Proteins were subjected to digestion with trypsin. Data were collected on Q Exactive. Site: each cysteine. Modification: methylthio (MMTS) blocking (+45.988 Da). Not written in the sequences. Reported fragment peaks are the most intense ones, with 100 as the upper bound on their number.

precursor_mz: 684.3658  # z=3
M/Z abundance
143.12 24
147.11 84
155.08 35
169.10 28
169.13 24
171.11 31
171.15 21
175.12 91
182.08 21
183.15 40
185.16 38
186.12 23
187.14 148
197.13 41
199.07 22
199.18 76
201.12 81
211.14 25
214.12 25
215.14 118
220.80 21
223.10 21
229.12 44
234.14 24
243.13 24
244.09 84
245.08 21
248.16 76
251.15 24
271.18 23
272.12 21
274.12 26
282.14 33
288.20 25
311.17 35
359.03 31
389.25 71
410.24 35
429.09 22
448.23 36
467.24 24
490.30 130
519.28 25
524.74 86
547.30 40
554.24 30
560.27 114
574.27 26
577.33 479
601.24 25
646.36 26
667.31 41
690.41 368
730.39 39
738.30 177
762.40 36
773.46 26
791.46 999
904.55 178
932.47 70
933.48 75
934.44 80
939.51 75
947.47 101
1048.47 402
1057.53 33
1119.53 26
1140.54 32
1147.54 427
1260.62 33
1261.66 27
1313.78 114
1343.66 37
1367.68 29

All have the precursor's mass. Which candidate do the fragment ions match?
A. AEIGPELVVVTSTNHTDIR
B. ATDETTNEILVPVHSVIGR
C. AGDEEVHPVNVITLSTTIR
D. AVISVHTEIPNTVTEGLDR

AGDEEVHPVNVITLSTTIR, choice C. Ion types: b and y; matched: 2 for A, 1 for B, 18 for C and 3 for D.

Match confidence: 0.99
Peak identities:
  791.46 y7
  577.33 y5
  1147.54 b11
  1048.47 b10
  690.41 y6
  904.55 y8
  738.30 b7
  187.14 internal IT-CO
  490.30 y4
  215.14 internal IT
  1313.78 y12
  175.12 y1
  524.74 b10(2+)
  244.09 b3
  201.12 internal LS
  934.44 b9
  389.25 y3
  229.12 internal EV
  197.13 internal PV
  1343.66 b13-H2O
  410.24 internal PVNV
  311.17 internal PVN
  1260.62 b12
  574.27 b11(2+)
  214.12 internal VN
  288.20 y2
  601.24 b6
  169.13 internal PV-CO
  271.18 y2-NH3
  186.12 y3-H2O(2+)
  245.08 internal DE